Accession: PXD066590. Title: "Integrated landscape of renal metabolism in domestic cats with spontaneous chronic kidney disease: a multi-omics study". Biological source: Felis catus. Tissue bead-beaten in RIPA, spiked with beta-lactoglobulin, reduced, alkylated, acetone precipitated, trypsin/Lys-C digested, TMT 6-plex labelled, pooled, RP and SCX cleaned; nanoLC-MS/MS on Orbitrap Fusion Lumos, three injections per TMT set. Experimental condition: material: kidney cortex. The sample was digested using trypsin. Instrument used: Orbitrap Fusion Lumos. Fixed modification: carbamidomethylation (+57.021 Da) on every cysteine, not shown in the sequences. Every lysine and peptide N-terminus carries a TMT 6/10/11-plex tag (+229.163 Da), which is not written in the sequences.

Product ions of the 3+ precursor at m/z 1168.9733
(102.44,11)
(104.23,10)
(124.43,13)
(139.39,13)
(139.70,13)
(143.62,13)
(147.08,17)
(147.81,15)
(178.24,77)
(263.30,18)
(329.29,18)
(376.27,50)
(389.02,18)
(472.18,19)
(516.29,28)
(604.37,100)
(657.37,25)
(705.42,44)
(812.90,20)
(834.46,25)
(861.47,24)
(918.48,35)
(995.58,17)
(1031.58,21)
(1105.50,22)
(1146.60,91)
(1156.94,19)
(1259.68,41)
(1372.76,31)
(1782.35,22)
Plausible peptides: {"AVEQFGGIDILVNNASAISLTNTLETPMK": 0.90}
Modifications: only the fixed ones; Formula: C149[13C]8H260N36[15N]2O49S; Matched intensity: 59%; Bonds covered: 11 of 28; Protein's organism: Felis catus; Measured neutral mass: 3503.898 Da; Order not fixed by the main ion series: A1-Q4, F5-G6, V12-L24, P27-M28
Peak assignments: [(376.27, "y1"), (516.29, "y7-NH3++"), (604.37, "y3"), (657.37, "b4"), (705.42, "y4"), (834.46, "y5"), (861.47, "b6"), (918.48, "b7"), (1031.58, "b8"), (1146.60, "b9"), (1259.68, "b10"), (1372.76, "b11")]